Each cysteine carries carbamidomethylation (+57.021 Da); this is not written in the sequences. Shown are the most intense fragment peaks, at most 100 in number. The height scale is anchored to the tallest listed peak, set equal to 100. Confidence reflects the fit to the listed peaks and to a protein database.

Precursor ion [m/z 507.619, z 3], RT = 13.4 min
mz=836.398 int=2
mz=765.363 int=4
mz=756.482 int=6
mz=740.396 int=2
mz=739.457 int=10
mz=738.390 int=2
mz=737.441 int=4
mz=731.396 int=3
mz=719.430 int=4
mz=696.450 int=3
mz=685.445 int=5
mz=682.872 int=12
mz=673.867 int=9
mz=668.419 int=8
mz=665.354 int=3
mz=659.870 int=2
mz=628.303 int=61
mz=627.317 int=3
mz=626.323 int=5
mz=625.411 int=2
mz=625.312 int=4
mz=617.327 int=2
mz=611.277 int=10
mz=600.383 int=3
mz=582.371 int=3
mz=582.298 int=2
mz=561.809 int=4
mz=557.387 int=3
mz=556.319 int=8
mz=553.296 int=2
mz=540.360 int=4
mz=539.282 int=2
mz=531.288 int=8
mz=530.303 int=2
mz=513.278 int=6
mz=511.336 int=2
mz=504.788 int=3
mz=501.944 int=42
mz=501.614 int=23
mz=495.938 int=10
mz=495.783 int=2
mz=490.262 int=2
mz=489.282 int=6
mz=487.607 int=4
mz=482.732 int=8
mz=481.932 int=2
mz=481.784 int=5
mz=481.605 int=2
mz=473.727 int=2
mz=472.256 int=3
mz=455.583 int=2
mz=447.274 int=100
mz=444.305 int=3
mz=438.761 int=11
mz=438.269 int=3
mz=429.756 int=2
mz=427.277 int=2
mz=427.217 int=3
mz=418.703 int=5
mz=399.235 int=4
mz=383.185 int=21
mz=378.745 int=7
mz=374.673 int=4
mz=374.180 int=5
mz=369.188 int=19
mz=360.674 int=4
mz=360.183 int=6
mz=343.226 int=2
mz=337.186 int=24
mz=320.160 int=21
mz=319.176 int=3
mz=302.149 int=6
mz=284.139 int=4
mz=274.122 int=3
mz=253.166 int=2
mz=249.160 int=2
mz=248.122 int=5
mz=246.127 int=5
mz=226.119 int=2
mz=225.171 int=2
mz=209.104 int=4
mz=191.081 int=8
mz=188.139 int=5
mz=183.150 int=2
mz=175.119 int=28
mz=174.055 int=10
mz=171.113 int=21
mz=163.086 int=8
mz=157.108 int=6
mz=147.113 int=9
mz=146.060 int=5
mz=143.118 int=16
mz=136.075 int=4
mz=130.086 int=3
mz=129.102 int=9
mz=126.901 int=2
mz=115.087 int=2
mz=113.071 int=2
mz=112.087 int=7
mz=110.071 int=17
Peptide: RLENN(deam)HAQLLRR, 0.99
Elemental formula: C63H109N25O19
Monoisotopic mass: 1519.8332 Da
Backbone bonds with an ion: 9 of 11
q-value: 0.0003
Ions assigned: 447.27 y7^2, 628.30 b5, 501.94 precursor-NH3^3, 175.12 y1, 501.61 precursor-H2O^3, 383.19 b6^2, 110.07 immonium H, 682.87 y11^2, 438.76 y7-NH3^2, 739.46 y6-NH3, 611.28 b5-NH3, 673.87 b11^2, 482.73 b8^2, 668.42 y5-NH3, 378.75 y6^2, 112.09 immonium R-NH3, 157.11 y1-H2O, 756.48 y6, 513.28 b4, 374.18 b6-H2O^2, 685.45 y5, 418.70 b7^2, 209.10 int. HA, 399.24 b3, 540.36 y4-NH3, 765.36 b6, 561.81 y9^2, 374.67 b6-NH3^2, 504.79 y8^2, 557.39 y4, 444.31 y3, 665.35 b11-NH3^2, 455.58 y11^3, 427.28 y3-NH3, 617.33 y10-H2O^2, 553.30 y9-NH3^2, 836.40 b7, 253.17 b2-NH3, 343.23 y5^2, 473.73 b8-H2O^2, 511.34 int. QLLR

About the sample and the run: The specimen is from Homo sapiens. The proteins underwent trypsin digestion. Instrument: Q Exactive (fragmentation by HCD).